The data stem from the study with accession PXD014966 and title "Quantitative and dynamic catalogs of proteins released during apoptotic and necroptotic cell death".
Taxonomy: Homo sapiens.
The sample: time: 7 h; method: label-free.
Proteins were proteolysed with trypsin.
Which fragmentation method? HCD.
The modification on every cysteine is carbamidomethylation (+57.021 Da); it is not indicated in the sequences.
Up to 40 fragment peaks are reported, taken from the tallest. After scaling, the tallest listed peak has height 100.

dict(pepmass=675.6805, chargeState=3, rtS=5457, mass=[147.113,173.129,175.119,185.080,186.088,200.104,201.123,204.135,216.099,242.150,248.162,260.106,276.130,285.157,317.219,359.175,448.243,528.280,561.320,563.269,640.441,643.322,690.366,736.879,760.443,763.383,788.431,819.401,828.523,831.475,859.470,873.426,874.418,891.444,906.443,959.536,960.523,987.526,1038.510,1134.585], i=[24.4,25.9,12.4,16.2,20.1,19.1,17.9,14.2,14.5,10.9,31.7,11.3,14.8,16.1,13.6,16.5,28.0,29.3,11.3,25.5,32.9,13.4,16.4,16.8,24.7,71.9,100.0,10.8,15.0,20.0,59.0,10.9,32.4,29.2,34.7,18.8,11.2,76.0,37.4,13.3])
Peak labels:
mz,ion
147.113,y1 +K
248.162,y2 +T
448.243,y4 +AE
563.269,y5 +D
763.383,y7 +SL
891.444,y8 +Q
1038.510,y9 +F
528.280,b4
788.431,b6 +FL
859.470,b7 +A
987.526,b8 +Q
1134.585,b9 +F
873.426,y8-H2O
874.418,y8-NH3
831.475,a7
959.536,a8
173.129,internal-SL-CO
200.104,internal-AQ
201.123,internal-SL
216.099,internal-QS
Assignment: RIEEFLAQFQSLDAETK
Certainty: 99%
Mods: none | Formula: C90H141N23O30 | Precursor error: -0.9 ppm | Intensity explained: 67% | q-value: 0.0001 | Source protein: Isoform 2 of Origin recognition complex subunit 3 (ORC3, Q9UBD5-2) | Position in protein: 493-509 | Species: Homo sapiens | Residues whose order the peaks leave open: R1-E4, F5-L6, S11-L12, A14-E15